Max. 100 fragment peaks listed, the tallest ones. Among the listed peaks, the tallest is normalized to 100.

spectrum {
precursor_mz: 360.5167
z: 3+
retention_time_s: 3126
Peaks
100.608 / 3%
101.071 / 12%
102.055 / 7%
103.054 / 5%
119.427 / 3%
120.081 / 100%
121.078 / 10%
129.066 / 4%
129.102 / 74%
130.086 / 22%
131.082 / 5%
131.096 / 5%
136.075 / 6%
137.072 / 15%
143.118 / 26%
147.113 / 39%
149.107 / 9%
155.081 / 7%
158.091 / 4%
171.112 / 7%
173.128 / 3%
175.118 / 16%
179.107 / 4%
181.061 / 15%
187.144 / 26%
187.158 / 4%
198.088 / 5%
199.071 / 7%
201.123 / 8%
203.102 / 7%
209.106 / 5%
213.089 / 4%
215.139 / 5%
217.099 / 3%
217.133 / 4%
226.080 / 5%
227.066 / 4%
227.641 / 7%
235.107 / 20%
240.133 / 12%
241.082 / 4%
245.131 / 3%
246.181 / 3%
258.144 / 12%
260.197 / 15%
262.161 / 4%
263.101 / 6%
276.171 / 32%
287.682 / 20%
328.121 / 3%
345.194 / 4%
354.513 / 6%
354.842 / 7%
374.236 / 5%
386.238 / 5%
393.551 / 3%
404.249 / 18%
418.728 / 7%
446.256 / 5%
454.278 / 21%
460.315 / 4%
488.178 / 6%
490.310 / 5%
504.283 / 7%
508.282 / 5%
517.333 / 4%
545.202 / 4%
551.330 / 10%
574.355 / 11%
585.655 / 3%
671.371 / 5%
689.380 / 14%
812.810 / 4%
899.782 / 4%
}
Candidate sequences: {"QDFDGLKEK": "99%"}
Formula: C47H74N12O17; Theoretical neutral mass: 1078.5295 Da; Precursor error: -1.1 ppm; Cleavages seen: 6 of 8; Protein match: NAD-dependent epimerase/dehydratase domain-containing protein (LOC112275182, A9SEW4); Residues: 155-163; Measured neutral mass: 1078.528 Da
Peak labels: 120.081 = imm(F); 129.102 = y1-H2O; 147.113 = y1; 130.086 = y1-NH3; 287.682 = y5^2; 404.249 = y3; 689.380 = y6; 258.144 = y2-H2O; 101.071 = a1; 574.355 = y5; 418.728 = y7^2; 102.055 = imm(E); 354.842 = parent-NH3^3; 488.178 = b4-H2O; 354.513 = parent-H2O^3; 671.371 = y6-H2O; 226.080 = b2-H2O; 386.238 = y3-H2O; 545.202 = b5-H2O; 345.194 = y6^2; 517.333 = y4; 227.066 = b2-NH3

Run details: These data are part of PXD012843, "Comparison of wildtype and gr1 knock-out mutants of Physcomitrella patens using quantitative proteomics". The sample derives from Physcomitrium patens. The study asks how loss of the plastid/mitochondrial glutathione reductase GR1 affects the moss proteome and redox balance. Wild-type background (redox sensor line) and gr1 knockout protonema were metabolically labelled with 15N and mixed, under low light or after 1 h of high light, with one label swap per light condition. Recorded for this sample: material: protonema; treatment: high light; time: 1 h; mixed genotypes: wild type background (plastid roGFP2 sensor line) and gr1 knockout. The enzyme used for digestion was trypsin. Instrument: Q Exactive, HCD.